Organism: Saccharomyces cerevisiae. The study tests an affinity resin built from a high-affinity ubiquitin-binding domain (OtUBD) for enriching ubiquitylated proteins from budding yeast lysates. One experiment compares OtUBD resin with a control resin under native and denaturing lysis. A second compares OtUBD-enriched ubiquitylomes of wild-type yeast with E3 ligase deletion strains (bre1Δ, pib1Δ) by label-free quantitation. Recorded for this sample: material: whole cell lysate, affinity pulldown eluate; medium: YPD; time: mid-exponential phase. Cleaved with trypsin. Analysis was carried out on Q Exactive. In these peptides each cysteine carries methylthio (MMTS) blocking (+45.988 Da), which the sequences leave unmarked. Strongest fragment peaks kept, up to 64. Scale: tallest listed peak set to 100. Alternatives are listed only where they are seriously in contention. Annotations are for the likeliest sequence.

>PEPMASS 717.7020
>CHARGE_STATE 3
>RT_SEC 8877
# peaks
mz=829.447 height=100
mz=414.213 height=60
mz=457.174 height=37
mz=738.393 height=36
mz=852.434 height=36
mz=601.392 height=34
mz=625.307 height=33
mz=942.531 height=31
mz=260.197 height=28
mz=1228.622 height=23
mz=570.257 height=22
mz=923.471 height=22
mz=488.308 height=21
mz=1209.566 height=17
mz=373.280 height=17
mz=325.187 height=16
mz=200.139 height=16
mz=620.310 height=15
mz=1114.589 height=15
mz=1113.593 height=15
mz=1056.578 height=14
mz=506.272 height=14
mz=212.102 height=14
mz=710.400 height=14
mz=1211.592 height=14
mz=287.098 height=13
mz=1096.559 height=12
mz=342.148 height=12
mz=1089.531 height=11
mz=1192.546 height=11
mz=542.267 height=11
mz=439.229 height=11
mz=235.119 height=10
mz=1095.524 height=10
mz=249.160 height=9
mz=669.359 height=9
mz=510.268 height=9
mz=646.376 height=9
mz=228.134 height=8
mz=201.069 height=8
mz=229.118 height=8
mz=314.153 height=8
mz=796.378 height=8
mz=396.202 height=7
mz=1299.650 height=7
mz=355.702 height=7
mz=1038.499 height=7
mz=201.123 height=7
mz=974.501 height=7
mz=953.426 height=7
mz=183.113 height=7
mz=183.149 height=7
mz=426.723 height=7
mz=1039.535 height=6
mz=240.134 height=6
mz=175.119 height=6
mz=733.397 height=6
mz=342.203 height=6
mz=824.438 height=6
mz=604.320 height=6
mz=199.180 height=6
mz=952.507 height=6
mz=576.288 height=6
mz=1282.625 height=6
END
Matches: none found
Observed mass: 2150.084 Da